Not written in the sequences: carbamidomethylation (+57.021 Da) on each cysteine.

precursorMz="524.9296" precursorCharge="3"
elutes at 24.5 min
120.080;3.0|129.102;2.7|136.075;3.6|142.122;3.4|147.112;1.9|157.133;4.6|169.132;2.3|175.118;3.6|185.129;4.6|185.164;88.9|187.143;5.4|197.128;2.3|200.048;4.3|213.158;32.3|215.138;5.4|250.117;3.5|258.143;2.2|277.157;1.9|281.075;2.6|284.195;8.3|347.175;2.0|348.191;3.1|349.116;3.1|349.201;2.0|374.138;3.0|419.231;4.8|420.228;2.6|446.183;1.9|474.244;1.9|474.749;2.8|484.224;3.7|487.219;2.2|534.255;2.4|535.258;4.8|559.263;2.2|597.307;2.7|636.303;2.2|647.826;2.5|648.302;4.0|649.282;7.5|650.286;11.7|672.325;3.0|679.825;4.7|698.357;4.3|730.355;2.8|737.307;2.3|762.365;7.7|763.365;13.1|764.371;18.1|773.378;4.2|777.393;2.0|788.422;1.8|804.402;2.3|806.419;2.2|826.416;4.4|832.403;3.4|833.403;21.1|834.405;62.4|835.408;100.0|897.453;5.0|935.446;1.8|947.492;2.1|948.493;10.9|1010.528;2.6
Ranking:
1. LTSGGM[+15.9949]LAQTLHGDR	very likely
Calculated monoisotopic mass: 1571.7726 Da; Mass error: -3.6 ppm; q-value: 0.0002; Protein: DEAD-box ATP-dependent RNA helicase rde-12 (rde-12, P90897); Protein positions: 665-679; Order taken from the database: G4-M6, H12-D14
Interpreted peaks:
187.143 a2
215.138 b2
897.453 y8
679.825 y13^2+
826.416 y7
698.357 y6
484.224 y4
175.118 y1
730.355 y14^2+
597.307 y5
1010.528 y9
647.826 y13-64^2+
197.128 b2-18
636.303 y12^2+

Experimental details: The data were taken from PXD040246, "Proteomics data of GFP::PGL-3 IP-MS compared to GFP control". The sample material stems from Caenorhabditis elegans. Sample conditions: material: embryos; treatment: heat stress (26 °C); extract: GFP-Trap immunoprecipitation. The sample was digested using trypsin. The instrument in this experiment was Orbitrap Exploris 480; ions were fragmented by HCD.